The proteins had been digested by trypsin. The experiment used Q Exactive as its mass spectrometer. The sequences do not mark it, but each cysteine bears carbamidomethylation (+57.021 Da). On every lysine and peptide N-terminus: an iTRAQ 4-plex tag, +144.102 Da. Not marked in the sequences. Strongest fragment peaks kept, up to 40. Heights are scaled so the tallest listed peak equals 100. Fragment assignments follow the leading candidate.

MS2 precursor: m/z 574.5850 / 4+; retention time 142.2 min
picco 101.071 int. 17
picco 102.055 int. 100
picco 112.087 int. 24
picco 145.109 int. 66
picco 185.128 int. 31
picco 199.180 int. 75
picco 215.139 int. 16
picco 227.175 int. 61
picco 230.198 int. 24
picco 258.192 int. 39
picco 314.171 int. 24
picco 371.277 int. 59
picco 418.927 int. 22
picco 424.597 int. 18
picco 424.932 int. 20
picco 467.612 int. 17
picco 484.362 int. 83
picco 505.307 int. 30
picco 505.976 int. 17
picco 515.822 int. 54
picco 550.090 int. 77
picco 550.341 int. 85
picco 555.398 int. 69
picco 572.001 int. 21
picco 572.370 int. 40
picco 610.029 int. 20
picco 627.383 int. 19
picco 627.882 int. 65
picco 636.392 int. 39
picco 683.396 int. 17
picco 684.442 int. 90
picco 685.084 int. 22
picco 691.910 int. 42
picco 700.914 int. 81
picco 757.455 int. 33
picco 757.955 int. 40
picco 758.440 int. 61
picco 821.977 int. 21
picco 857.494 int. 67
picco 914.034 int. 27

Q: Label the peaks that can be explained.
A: {"258.192": "b1 +I", "371.277": "b2 +L", "484.362": "b3 +L", "555.398": "b4 +A", "684.442": "b5 +E", "758.440": "y6-H3PO4", "515.822": "y7-H3PO4(2+)", "636.392": "y9-H3PO4(2+)", "700.914": "y10-H3PO4(2+)", "757.455": "y11-H3PO4(2+)", "821.977": "y12-H3PO4(2+)", "857.494": "y13-H3PO4(2+)", "914.034": "y14-H3PO4(2+)", "230.198": "a1", "550.090": "p-H3PO4(4+)", "185.128": "int. LA", "199.180": "int. LL-CO", "227.175": "int. LL", "314.171": "int. LAE", "101.071": "imm(Q)", "102.055": "imm(E)", "112.087": "imm(R-NH3)", "145.109": "cleaved tag", "550.341": "p-H3PO4(4+) 13C", "757.955": "y11-H3PO4(2+) 13C"}

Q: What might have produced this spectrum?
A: ILLAELEQLKGQGKS[Phospho]R, very high, 99%